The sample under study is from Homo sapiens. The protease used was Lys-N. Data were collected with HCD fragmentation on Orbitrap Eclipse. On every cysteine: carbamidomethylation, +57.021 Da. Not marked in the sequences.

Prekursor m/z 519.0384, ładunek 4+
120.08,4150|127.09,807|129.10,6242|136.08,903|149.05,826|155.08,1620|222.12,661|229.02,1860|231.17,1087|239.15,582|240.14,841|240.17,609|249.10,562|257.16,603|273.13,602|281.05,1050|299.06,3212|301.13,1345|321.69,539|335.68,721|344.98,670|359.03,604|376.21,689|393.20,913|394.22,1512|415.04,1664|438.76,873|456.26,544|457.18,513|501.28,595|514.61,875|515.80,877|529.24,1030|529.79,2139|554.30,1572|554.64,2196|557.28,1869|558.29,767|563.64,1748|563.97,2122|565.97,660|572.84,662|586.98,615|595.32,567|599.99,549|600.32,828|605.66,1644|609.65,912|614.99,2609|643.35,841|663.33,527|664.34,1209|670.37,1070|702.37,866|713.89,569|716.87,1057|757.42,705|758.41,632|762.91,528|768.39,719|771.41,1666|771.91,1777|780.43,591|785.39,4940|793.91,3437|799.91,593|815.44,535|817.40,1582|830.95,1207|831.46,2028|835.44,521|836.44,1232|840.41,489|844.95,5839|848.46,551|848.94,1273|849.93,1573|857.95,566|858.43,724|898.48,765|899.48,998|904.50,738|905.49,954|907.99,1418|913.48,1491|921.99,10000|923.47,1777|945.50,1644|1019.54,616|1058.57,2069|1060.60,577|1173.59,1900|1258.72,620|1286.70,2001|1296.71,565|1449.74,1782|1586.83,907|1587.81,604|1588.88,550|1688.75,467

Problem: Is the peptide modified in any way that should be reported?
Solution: No.

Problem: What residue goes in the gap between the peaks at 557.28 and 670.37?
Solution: Between the peaks lies a gap of 113.09, matching leucine or isoleucine (L/I), for which the residue mass is 113.08.

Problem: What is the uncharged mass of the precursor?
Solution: 2072.124 Da, calculated as (m/z − 1.00728) × 4.

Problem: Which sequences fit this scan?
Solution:
* KQHYIDLKDRPFFPGLV	99%

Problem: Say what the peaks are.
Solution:
| m/z | ion |
|---|---|
| 120.08 | b2-H2O++ |
| 136.08 | imm. Y |
| 231.17 | y2+ |
| 239.15 | b2-H2O+ |
| 240.14 | b2-NH3+ |
| 257.16 | b2+ |
| 335.68 | b5++ |
| 376.21 | b3-H2O+ |
| 393.20 | b6++ |
| 394.22 | b3+ |
| 514.61 | b12+++ |
| 529.24 | int HYID |
| 557.28 | b4+ |
| 563.64 | b13+++ |
| 563.97 | b13+++ iso1 |
| 614.99 | b15+++ |
| 670.37 | b5+ |
| 762.91 | b12-NH3++ |
| 771.41 | b12++ |
| 771.91 | b12++ iso1 |
| 785.39 | b6+ |
| 831.46 | y14-H2O++ |
| 836.44 | b13-NH3++ |
| 844.95 | b13++ |
| 898.48 | b7+ |
| 913.48 | b15-NH3++ |
| 921.99 | b15++ |

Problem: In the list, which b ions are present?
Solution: b2, b3, b4, b5, b6, b7, b12, b13 and b15.

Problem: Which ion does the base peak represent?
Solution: The peak at m/z 921.99 comes from b15++, that is, the first 15 residues (KQHYIDLKDRPFFPG), charge 2+.